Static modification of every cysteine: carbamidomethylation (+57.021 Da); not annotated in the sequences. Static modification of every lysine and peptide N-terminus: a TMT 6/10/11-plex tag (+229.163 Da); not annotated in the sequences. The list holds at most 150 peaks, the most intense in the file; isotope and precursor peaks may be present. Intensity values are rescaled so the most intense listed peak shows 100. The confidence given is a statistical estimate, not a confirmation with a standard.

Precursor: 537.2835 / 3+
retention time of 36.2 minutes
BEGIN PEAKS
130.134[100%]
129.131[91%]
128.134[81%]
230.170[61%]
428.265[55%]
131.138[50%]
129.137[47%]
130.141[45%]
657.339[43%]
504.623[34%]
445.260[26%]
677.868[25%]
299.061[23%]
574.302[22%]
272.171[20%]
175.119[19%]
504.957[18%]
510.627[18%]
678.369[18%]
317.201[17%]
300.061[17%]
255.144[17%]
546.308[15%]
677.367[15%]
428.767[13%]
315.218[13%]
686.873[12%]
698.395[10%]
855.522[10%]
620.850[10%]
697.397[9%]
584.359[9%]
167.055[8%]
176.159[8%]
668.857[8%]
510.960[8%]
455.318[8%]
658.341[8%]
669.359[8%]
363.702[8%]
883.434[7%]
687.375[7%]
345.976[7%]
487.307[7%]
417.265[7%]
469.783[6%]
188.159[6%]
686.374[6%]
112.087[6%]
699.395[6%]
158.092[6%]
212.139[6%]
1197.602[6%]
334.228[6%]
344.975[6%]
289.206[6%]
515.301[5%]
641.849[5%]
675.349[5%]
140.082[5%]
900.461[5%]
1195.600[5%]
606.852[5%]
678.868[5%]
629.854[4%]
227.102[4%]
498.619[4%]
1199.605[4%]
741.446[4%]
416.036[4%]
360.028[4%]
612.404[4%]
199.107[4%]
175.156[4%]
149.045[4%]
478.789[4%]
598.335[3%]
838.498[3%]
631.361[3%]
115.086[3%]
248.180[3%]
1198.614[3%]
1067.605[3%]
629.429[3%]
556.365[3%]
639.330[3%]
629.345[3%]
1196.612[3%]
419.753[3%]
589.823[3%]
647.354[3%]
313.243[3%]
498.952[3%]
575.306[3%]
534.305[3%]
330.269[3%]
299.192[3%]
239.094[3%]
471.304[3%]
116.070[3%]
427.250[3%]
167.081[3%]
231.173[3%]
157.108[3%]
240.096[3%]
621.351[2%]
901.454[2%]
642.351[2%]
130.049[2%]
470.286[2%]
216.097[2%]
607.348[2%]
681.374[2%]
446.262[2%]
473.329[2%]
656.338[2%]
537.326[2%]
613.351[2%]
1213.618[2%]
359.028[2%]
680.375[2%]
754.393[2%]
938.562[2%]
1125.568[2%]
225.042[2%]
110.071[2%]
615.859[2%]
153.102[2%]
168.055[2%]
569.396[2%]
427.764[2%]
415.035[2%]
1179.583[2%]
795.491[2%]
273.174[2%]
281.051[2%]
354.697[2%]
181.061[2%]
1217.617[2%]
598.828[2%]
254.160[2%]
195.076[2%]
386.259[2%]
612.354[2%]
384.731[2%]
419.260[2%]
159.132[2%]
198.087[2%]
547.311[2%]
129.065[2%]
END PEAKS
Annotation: 175.119 (y1), 272.171 (y2), 629.429 (y3), 315.218 (y3(2+)), 855.522 (y5), 428.265 (y5(2+)), 317.201 (b1), 445.260 (b2), 574.302 (b3), 157.108 (y1-18), 158.092 (y1-17), 254.160 (y2-18), 255.144 (y2-17), 612.404 (y3-17), 741.446 (y4-17), 838.498 (y5-17), 419.260 (y5-18(2+)), 419.753 (y5-17(2+)), 938.562 (y6-98), 469.783 (y6-98(2+)), 1067.605 (y7-98), 534.305 (y7-98(2+)), 598.335 (y8-98(2+)), 427.250 (b2-18), 657.339 (b4-98), 754.393 (b5-98), 883.434 (b6-98), 620.850 (b7-98(2+)), 289.206 (a1), 417.265 (a2), 546.308 (a3), 504.623 (prec-98(3+)), 199.107 (PE-28 internal), 227.102 (PE internal), 455.318 (KP internal), 487.307 (EK internal), 584.359 (PEK internal), 112.087 (immonium R-17), 230.170 (cleaved tag), 128.134 (reporter), 129.131 (reporter), 129.137 (reporter), 130.134 (reporter), 130.141 (reporter), 131.138 (reporter), 231.173 (cleaved tag M+1), 273.174 (y2 M+1), 428.767 (y5(2+) M+1), 446.262 (b2 M+1), 470.286 (y6-98(2+) M+1), 504.957 (prec-98(3+) M+1), 547.311 (a3 M+1), 575.306 (b3 M+1), 621.351 (b7-98(2+) M+1), 658.341 (b4-98 M+1)
Top candidate: SQET[+79.9663]PEKPR
Confidence in the match: near certain, 99%
Modifications: phosphorylation on T4
Theoretical neutral mass: 1608.8278 Da
Error: +0.5 ppm
Explained intensity: 68%
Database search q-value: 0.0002
From protein: Male-specific lethal 1 homolog (MSL1, Q68DK7)
Residues: 383-391
Taxon: Homo sapiens

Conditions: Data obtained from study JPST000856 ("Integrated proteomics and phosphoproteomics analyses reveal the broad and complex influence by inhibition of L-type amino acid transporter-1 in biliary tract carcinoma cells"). Biological source: Homo sapiens. Experimental condition: strain: KKU-213; material: biliary tract cancer cells; extract: IMAC phosphopeptide enrichment. Digest: trypsin. Recorded on Q Exactive.